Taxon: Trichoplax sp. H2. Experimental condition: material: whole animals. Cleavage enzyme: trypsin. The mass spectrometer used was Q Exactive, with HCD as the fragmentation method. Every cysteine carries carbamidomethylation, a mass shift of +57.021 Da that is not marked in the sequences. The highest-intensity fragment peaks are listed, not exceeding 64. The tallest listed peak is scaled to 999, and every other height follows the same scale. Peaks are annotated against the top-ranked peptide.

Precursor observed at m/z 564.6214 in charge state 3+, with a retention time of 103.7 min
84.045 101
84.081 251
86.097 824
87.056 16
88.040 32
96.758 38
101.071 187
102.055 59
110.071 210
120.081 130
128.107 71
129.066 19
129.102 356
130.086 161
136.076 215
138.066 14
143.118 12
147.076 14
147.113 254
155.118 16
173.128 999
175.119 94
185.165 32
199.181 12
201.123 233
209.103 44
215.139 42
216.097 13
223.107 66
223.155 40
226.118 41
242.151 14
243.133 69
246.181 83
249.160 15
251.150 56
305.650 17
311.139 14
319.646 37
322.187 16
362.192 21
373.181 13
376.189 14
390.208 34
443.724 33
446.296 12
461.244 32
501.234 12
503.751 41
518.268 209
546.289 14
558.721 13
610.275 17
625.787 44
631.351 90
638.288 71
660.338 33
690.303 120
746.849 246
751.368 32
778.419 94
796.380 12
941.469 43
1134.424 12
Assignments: imm. E-H2O = 84.045 | imm. K-NH3 = 84.081 | imm. L/I = 86.097 | a1 = 88.040 | imm. Q = 101.071 | imm. E = 102.055 | imm. H = 110.071 | imm. F = 120.081 | imm. Y = 136.076 | y1 = 175.119 | b2-H2O = 226.118 | internal IGA = 242.151 | b5-NH3²⁺ = 311.139 | b5²⁺ = 319.646 | y3-NH3 = 373.181 | b6²⁺ = 376.189 | y3 = 390.208 | y4 = 461.244 | b4 = 501.234 | y5 = 518.268 | y6 = 631.351 | b5 = 638.288 | b6 = 751.368 | y7 = 778.419 | y8 = 941.469
Call: DKQEHIYFIGAQSR, confident
Modifications: none
Calculated mass: 1690.8427 Da
Intensity explained: 46%
Bonds covered: 9 of 13
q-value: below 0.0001
Precursor neutral mass: 1690.842 Da
Stretches of unproven order: D1-E4, Q12-S13